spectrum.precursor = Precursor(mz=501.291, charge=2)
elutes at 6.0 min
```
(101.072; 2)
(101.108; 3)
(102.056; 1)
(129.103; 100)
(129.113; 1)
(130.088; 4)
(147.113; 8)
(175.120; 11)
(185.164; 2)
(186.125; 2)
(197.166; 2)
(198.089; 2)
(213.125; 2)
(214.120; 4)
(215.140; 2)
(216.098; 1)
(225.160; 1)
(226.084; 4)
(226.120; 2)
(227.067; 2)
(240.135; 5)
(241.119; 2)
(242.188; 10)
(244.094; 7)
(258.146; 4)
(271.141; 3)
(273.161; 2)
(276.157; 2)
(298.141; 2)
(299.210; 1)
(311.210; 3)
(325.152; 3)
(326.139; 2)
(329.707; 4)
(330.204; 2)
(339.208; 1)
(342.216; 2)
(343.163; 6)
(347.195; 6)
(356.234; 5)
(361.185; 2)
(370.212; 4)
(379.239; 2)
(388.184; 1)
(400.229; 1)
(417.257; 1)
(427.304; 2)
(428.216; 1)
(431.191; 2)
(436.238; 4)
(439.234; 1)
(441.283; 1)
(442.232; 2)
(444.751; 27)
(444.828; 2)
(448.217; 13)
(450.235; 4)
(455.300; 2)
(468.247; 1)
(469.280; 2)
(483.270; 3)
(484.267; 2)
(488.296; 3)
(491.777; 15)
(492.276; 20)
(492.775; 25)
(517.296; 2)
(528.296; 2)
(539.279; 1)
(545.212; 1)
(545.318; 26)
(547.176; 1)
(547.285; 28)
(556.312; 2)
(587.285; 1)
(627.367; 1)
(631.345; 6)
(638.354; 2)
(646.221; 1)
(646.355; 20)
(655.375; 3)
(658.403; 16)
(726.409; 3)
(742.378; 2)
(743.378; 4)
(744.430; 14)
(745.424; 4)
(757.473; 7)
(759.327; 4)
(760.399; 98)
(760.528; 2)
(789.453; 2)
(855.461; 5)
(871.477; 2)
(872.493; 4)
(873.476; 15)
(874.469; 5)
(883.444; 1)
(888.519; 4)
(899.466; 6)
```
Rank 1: IKNVVSGER
Assignment confidence: 90%
Modifications: none
Molecular formula: C42H76N14O14
Bonds covered: 7 of 8
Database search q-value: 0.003
Measured neutral mass: 1000.567 Da
Order not fixed by the main ion series: G7-E8
Annotation:
101.108  imm(K)
102.056  imm(E)
129.113  imm(R)
175.120  y(1)
186.125  internal NV-CO
214.120  internal NV
216.098  y(4)-NH3++
225.160  b(2)-NH3
242.188  b(2)
339.208  b(3)-NH3
342.216  internal KNV
356.234  b(3)
361.185  y(3)
427.304  a(4)
431.191  y(4)-NH3
436.238  y(8)-NH3++
441.283  internal KNVV
444.751  y(8)++
448.217  y(4)
455.300  b(4)
492.775  precursor-NH3++
547.285  y(5)
646.355  y(6)
743.378  y(7)-NH3
760.399  y(7)
871.477  y(8)-NH3
Probable second peptide in the scan: QDVLGANKR, charge 2, m/z 500.78; its peaks: b(2) 244.094, b(3) 343.163, y(3) 417.257, y(4) 488.296, y(5) 545.318, y(6) 658.403, y(7) 757.473

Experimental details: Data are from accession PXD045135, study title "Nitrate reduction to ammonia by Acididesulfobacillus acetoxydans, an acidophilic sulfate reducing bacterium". The sample comes from Acididesulfobacillus acetoxydans. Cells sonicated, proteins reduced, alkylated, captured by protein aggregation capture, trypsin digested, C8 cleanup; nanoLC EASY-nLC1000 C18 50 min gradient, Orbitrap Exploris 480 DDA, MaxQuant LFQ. Sample conditions: strain: DSM 29876; material: cells; medium: anoxic basal medium with glycerol and yeast extract; time: mid-exponential phase; treatment: sulfate as electron acceptor (20 mM sulfate). Digest: trypsin. The fragmentation method was HCD, and the measurements were made on Orbitrap Exploris 480.